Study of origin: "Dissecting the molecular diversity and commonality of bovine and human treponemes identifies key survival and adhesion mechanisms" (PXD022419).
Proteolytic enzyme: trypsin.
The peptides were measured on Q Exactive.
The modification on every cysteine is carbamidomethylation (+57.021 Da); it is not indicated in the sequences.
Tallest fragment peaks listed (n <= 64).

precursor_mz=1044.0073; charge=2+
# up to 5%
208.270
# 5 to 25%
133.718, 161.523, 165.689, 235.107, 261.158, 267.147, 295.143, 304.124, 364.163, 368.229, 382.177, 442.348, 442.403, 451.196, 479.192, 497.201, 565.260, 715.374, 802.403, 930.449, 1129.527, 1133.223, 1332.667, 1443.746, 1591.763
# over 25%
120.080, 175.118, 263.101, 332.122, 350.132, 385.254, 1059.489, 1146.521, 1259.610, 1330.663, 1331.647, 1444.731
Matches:
1. FDSFFIALSEQSGGSEPLR - 0.99
PTMs: none
Elemental formula: C94H139N23O31
Theoretical neutral mass: 2086.0007 Da
Share of listed intensity explained: 79%
Source protein: Soluble ligand binding domain-containing protein (HMPREF9195_00262, A0AA87NN48)
Measured neutral mass: 2086.000 Da
Assigned peaks:
imm(F)	120.08
y1	175.12
a2	235.11
internal-FI	261.16
b2	263.10
internal-FF-CO	267.15
internal-FF	295.14
b3-H2O	332.12
b3	350.13
internal-SFF-H2O	364.16
y3-NH3	368.23
internal-SFF	382.18
y3	385.25
b4-H2O	479.19
b4	497.20
y11-NH3²⁺	565.26
y7	715.37
y8	802.40
y9	930.45
y10	1059.49
y11-NH3	1129.53
y11	1146.52
y12	1259.61
y13	1330.66
y14	1443.75